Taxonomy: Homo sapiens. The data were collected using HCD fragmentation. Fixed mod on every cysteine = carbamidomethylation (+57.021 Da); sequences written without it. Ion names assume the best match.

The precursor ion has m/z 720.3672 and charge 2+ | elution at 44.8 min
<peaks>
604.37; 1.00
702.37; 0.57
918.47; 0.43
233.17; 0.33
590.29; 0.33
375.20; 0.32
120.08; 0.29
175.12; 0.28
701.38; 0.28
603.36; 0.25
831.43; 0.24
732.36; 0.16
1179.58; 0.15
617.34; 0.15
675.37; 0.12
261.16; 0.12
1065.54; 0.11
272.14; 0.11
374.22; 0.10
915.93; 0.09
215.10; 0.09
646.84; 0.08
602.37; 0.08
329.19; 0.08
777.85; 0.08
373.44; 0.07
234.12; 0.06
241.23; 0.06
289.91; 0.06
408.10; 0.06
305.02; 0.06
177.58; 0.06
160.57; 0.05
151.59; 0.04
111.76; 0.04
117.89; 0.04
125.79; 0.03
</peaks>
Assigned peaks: [(175.12, "y1"), (374.22, "y3"), (617.34, "y5"), (732.36, "y6"), (831.43, "y7"), (918.47, "y8"), (1065.54, "y9"), (1179.58, "y10"), (590.29, "y10²⁺"), (646.84, "y11²⁺"), (261.16, "b2"), (375.20, "b3"), (233.17, "a2"), (215.10, "int. VD"), (120.08, "F immonium")]
Sequences that fit:
1) FLNFSVDKDAQR (very strong, 99%)
Modified residues: none; Calculated monoisotopic mass: 1438.7205 Da; Backbone bonds with an ion: 9 of 11; From protein: Annexin A9 (ANXA9, O76027); Species: Homo sapiens; Order not shown by the fragments: K8-D9, A10-Q11